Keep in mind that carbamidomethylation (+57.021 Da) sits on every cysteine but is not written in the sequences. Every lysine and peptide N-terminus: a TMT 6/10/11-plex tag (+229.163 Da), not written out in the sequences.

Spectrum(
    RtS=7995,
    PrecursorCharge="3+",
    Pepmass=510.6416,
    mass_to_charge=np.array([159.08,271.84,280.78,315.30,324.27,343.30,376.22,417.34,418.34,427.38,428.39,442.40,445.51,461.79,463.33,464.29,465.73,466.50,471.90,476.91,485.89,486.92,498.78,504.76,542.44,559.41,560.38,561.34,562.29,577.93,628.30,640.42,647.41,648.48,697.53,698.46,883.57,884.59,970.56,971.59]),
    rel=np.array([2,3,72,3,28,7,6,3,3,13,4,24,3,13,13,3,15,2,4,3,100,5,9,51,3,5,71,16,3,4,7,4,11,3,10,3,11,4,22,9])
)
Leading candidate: IPSLGWSPSK
How sure: very strong, 99%
Modified residues: only the fixed ones
Formula: C66[13C]8H118N14[15N]2O18
Precursor error: +0.7 ppm
Explained intensity: 85%
Source protein: Protein AHNAK2 (AHNAK2, Q8IVF2)
Position in protein: 587-596
Neutral mass: 1528.903 Da
Order not shown by the fragments: P2-L4
Ions assigned: 159.08 [Imm-W], 280.78 [y3++], 315.30 [a1], 324.27 [y4++], 343.30 [b1], 376.22 [y1], 417.34 [y5++], 442.40 [b6++], 463.33 [y2], 464.29 [y2 M+1], 476.91 [b7-H2O++], 485.89 [b7++], 504.76 [p-H2O+++], 542.44 [y3-H2O], 560.38 [y3], 561.34 [y3 M+1], 577.93 [b9++], 640.42 [b4], 647.41 [y4], 648.48 [y4 M+1], 697.53 [b5], 698.46 [b5 M+1], 883.57 [b6], 884.59 [b6 M+1], 970.56 [b7], 971.59 [b7 M+1]

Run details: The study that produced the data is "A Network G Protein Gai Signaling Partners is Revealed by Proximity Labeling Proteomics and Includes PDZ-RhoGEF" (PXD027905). organism=Homo sapiens. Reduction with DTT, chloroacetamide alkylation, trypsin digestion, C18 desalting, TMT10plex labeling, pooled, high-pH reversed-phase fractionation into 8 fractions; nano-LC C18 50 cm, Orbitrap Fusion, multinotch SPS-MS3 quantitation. Enzyme used for proteolysis: trypsin. Fragmentation: CID; instrument: Orbitrap Fusion. Expect fragment mass errors of up to 0.5 m/z.